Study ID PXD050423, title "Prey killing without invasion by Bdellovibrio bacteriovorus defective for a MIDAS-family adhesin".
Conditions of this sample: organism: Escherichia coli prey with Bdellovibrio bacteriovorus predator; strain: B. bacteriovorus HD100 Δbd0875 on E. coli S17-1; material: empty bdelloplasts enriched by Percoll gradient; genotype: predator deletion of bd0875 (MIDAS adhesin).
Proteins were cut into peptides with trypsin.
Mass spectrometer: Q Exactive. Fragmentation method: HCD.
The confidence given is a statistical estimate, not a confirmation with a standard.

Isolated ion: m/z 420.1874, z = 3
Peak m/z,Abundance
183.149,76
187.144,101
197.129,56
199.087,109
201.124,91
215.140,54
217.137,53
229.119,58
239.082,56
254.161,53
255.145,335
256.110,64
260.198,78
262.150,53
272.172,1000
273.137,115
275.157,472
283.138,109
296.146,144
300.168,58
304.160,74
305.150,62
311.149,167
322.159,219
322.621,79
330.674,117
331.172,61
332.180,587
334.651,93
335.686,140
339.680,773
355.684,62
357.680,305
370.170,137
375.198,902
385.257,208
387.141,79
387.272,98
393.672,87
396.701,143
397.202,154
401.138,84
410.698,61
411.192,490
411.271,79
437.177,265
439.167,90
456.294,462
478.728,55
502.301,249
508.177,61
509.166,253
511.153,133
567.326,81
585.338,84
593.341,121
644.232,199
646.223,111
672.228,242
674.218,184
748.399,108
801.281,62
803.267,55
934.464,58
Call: NWADYEALPR, carrying an aluminium ion in place of three protons (+23.958 Da) at an undetermined site - good, 90%
Identified fragments: y2-H2O (254.161), y2-NH3 (255.145), y2 (272.172), a2 (273.137), y3 (385.257), y4 (456.294), b4 (511.153), y5-H2O (567.326), y5 (585.338), a5 (646.223), b5 (674.218), y6 (748.399), b6 (803.267)